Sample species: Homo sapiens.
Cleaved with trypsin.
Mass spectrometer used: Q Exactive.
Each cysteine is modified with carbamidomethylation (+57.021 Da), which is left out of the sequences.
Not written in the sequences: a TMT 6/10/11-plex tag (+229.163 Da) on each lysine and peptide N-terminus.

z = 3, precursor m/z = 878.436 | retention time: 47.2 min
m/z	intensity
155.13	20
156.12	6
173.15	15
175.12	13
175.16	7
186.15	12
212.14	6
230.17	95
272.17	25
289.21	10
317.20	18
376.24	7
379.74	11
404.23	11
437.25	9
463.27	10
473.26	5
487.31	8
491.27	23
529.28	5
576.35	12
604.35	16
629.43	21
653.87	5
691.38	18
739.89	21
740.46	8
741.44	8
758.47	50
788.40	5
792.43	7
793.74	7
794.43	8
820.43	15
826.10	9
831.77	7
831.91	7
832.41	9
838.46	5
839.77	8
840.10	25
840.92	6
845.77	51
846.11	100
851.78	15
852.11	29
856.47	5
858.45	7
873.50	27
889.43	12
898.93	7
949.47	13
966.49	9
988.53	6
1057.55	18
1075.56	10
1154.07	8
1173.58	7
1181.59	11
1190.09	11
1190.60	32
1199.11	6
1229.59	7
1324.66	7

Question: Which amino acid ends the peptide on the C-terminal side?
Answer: Arginine, written R.

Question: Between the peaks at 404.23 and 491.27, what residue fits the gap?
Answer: A residue mass of 87.03, that of serine (S), matches the observed gap of 87.04.

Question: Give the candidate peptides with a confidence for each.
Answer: {"SSSISEEKGDS[Phospho]DDEKPR": "near certain"}

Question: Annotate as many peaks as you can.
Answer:
* 175.12 = y1
* 230.17 = tag ion
* 272.17 = y2
* 289.21 = a1
* 317.20 = b1
* 376.24 = a2
* 379.74 = y4^2
* 404.23 = b2
* 437.25 = y5^2
* 463.27 = a3
* 473.26 = b3-18
* 487.31 = internal EK
* 491.27 = b3
* 529.28 = y7-98^2
* 576.35 = a4
* 604.35 = b4
* 629.43 = y3
* 653.87 = b8^2
* 691.38 = b5
* 739.89 = b10^2
* 740.46 = y4-18
* 741.44 = y4-17
* 758.47 = y4
* 792.43 = a6
* 820.43 = b6
* 831.91 = b12-98^2
* 832.41 = b12-98^2 iso1
* 845.77 = precursor-98^3
* 846.11 = precursor-98^3 iso1
* 856.47 = y5-17
* 858.45 = y11-98^2
* 873.50 = y5
* 889.43 = b13-98^2
* 949.47 = b7
* 966.49 = y13-98^2
* 988.53 = y6
* 1057.55 = y7-98
* 1229.59 = y9-98

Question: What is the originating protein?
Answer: Apoptotic chromatin condensation inducer in the nucleus (ACIN1, Q9UKV3), residues 206 to 222.

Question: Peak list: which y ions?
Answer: y1, y2, y3, y4, y5 and y6.

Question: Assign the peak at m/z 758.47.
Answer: m/z 758.47 is due to y4, that is, the last 4 residues (EKPR), charge 1+.